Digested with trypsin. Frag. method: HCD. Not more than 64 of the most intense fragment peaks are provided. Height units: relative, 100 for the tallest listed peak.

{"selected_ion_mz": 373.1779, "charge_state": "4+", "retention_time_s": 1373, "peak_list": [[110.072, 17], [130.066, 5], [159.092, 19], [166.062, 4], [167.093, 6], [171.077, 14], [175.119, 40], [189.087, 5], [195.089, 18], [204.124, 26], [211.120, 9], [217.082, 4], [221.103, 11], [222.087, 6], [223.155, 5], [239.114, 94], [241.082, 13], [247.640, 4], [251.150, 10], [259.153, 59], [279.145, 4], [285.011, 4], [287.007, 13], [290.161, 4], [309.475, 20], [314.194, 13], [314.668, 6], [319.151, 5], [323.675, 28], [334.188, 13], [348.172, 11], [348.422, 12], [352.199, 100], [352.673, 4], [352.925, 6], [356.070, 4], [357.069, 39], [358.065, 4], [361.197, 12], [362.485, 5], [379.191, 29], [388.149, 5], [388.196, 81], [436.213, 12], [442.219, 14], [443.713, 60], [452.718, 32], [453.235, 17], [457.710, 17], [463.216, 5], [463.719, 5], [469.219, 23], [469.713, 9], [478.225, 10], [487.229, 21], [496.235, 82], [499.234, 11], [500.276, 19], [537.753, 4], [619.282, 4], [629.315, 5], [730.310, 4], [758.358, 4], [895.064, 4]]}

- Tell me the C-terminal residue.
  Arginine (R).

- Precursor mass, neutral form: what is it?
  1488.682 Da; that is (m/z − 1.00728) times 4.

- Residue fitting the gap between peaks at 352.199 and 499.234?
  Measured gap 147.035 versus residue mass 147.035: a match to methionine (M) with oxidation.

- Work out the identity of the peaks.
    175.12 y1
  259.15 y3++
  323.68 y4++
  388.20 y5++
  452.72 y6++
  496.24 y7++
  239.11 b2
  352.20 b3
  499.23 b4
  314.19 y2-NH3
  500.28 y3-NH3
  629.32 y4-NH3
  314.67 y4-H2O++
  758.36 y5-NH3
  379.19 y5-H2O++
  443.71 y6-H2O++
  487.23 y7-H2O++
  221.10 b2-H2O
  334.19 b3-H2O
  211.12 a2
  189.09 internal SE-CO
  217.08 internal SE
  223.16 internal HL-CO
  251.15 internal HL
  110.07 imm(H)
  159.09 imm(W)

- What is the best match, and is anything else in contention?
  THLM[+15.9949]SEEEWRR 0.99

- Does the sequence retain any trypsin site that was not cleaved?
  Count: 1. Location: after R10.